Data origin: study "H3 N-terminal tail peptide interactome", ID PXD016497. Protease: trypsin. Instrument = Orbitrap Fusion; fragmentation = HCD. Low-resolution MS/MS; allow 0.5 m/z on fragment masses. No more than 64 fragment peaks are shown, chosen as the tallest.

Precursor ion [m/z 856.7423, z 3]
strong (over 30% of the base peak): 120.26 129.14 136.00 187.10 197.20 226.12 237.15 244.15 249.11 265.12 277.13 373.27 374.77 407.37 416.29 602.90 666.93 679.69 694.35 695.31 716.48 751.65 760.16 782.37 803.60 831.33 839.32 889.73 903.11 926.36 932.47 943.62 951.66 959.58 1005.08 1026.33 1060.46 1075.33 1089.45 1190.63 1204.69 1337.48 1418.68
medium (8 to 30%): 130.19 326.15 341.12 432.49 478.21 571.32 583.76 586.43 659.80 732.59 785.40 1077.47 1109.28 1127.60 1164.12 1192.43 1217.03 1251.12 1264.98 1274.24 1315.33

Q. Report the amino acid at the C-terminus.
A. Arginine (R)

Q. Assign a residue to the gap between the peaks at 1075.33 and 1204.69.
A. Here the gap is 129.36, a match for glutamate (E) with its residue mass of 129.04.

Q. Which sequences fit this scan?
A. FEENMIKDEDIEMLHSVVSFR
Conf.: 99%
Also possible: n/a

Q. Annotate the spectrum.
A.
mz,ion
903.11,y15++
416.29,y7++
831.33,y7
249.11,a2
694.35,y6
959.58,y16++
602.90,y10++
839.32,y14++
277.13,b2
120.26,immonium F
1204.69,y10
1075.33,y9
659.80,y11++
478.21,y12+++
326.15,b5++

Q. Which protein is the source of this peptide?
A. Sulfotransferase (MGC85017, Q5EAW0), residues 4 to 24.

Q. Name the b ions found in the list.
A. b2 and b5.

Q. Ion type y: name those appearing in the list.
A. y6, y7, y9, y10, y11, y12, y14, y15 and y16.

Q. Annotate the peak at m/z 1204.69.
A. The signal at m/z 1204.69 corresponds to y10, namely the last 10 residues (EMLHSVVSFR), charge 1+.